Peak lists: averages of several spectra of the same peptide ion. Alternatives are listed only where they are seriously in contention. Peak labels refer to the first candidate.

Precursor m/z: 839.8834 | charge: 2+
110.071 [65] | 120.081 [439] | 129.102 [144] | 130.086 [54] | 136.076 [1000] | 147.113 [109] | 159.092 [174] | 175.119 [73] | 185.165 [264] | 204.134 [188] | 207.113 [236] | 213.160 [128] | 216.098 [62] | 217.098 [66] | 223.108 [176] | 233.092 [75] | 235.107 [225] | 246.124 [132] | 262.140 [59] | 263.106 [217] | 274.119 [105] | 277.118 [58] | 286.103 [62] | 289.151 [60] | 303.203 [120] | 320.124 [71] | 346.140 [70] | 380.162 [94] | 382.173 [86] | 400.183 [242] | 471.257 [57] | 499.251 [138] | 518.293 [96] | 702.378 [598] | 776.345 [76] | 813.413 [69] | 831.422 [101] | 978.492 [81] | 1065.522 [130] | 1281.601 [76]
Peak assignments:
mz,ion
147.113,y1
204.134,y2
303.203,y3
518.293,y5
702.378,y7
831.422,y8
978.492,y9
1065.522,y10
1281.601,y12
235.107,b2
129.102,y1-18
130.086,y1-17
813.413,y8-18
217.098,b2-18
380.162,b3-18
207.113,a2
216.098,int. SQ
277.118,int. FE
400.183,int. PSSQ
499.251,int. PSSQV
120.081,immonium F
136.076,immonium Y
Putative peptide: FSYSESFEPSSQVGK
Reliability: very high, 99%
Modifications: none
Chemical formula: C75H107N17O27
Theoretical neutral mass: 1677.7522 Da
Intensity explained: 69%
Source protein: Ferrichrome outer membrane transporter/phage receptor (fhuA, P06971)
Location: 527-541
Residues the ladder does not order: F1-S2, S4-E5, P9-S10, S11-Q12

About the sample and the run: This one is from Escherichia coli. The experiment used HCD for fragmentation.